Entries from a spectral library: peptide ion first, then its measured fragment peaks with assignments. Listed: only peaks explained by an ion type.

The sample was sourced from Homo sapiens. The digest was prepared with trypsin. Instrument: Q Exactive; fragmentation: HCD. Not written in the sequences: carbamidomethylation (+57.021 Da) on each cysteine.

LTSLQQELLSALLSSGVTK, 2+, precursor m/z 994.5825
- 187.146 | 6.0 = a2
- 197.130 | 9.5 = b2-H2O
- 215.142 | 12.9 = b2
- 242.153 | 10.6 = internal LQ
- 248.163 | 18.9 = y2
- 257.126 | 10.2 = internal QQ
- 284.164 | 47.7 = b3-H2O
- 302.174 | 13.4 = b3
- 329.187 | 10.6 = internal SLQ
- 371.198 | 8.5 = internal QEL
- 386.173 | 5.7 = internal QQE
- 387.267 | 9.9 = a4
- 397.250 | 16.8 = b4-H2O
- 404.257 | 13.6 = y4
- 415.262 | 7.9 = b4
- 430.235 | 9.3 = internal TSLQ
- 491.287 | 20.2 = y5
- 499.255 | 6.8 = internal LQQE
- 525.309 | 7.2 = b5-H2O
- 543.316 | 11.9 = b5
- 578.320 | 49.9 = y6
- 654.357 | 7.1 = b6-NH3
- 671.380 | 8.9 = b6
- 691.406 | 34.4 = y7
- 778.446 | 8.8 = y15-H2O^2
- 782.417 | 8.8 = b7-H2O
- 783.407 | 8.3 = b7-NH3
- 800.427 | 16.3 = b7
- 804.491 | 30.5 = y8
- 875.533 | 34.0 = y9
- 895.503 | 7.8 = b8-H2O
- 896.492 | 6.8 = b8-NH3
- 913.514 | 11.3 = b8
- 962.564 | 100.0 = y10
- 1075.649 | 73.1 = y11
- 1188.740 | 55.0 = y12
- 1317.764 | 50.6 = y13
- 1427.812 | 6.7 = y14-H2O
- 1428.794 | 17.9 = y14-NH3
- 1445.823 | 49.8 = y14
- 1556.859 | 14.6 = y15-NH3
- 1573.880 | 22.1 = y15
Conf.: 0.99